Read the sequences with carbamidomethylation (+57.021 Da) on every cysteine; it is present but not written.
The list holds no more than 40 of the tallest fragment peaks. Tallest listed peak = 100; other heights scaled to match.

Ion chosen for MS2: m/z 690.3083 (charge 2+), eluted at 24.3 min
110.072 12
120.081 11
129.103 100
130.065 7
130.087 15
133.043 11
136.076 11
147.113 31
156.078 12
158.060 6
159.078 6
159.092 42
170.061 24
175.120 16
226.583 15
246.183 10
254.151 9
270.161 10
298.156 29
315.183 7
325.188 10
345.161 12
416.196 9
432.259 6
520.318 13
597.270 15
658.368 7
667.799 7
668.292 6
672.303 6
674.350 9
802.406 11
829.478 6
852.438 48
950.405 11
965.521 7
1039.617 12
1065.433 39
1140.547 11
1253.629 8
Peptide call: WKDGGDCEWVK, secure
Mods: only the fixed ones
Elemental formula: C61H86N16O19S
Precursor error: +3.2 ppm
Bond coverage: 6 of 10
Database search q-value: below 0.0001
Observed mass: 1378.602 Da
Order not shown by the fragments: G4-E8
Identified fragments: 147.11 is y(1); 246.18 is y(2); 432.26 is y(3); 950.41 is y(8); 1065.43 is y(9); 597.27 is y(10)++; 315.18 is b(2); 129.10 is y(1)-H2O; 130.09 is y(1)-NH3; 298.16 is b(2)-NH3; 133.04 is imm C(cam); 159.09 is imm W

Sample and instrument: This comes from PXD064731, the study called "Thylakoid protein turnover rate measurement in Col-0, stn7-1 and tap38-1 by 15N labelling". The sample comes from Arabidopsis thaliana. The sample: strain: Col-0; genotype: wild type; treatment: 15N metabolic labelling. Enzyme used for proteolysis: trypsin. The mass spectrometer used was Orbitrap Exploris 240, with HCD as the fragmentation method.